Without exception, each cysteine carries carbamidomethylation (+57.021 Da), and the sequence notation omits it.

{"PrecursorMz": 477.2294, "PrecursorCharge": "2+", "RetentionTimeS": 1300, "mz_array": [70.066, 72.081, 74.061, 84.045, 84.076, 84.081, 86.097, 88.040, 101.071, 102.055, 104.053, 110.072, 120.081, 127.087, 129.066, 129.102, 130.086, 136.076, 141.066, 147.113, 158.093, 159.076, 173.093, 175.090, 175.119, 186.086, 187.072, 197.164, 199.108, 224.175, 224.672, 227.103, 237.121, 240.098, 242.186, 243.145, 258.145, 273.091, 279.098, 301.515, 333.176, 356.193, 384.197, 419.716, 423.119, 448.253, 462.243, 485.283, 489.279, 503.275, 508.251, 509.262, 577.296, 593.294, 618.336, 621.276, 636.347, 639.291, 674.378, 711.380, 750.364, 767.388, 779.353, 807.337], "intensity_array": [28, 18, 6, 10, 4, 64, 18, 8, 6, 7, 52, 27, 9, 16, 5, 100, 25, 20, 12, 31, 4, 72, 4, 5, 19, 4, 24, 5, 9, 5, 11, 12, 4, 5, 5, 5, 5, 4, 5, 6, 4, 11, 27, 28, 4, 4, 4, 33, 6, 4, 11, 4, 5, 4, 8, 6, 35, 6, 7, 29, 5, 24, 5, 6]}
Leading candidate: DAMFRGEK (near certain)
Elemental formula: C40H64N12O13S
Precursor mass error: +0.6 ppm
Intensity explained: 57%
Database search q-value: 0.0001
Protein match: Glucose-6-phosphate isomerase (pgi, A0ABY6IHD2)
Residues: 81-88
Protein's organism: Streptomyces peucetius
Observed mass: 952.444 Da
Order not fixed by the main ion series: G6-E7
Matched peaks: {"immonium E-H2O": 84.05, "immonium K-NH3": 84.08, "a1": 88.04, "immonium E": 102.06, "immonium M": 104.05, "immonium F": 120.08, "y1-H2O": 129.10, "y1-NH3": 130.09, "y1": 147.11, "a2": 159.08, "b2": 187.07, "y2-H2O": 258.15, "y3": 333.18, "y6 2+": 384.20, "y7 2+": 419.72, "y4": 489.28, "y5-H2O": 618.34, "b5": 621.28, "y5": 636.35, "y6-NH3": 750.36, "y6": 767.39}

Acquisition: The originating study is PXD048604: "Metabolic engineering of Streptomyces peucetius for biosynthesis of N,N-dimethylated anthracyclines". organism=Streptomyces peucetius subsp. caesius. Proteins were proteolysed with trypsin. MS/MS on Q Exactive HF, fragmentation by HCD.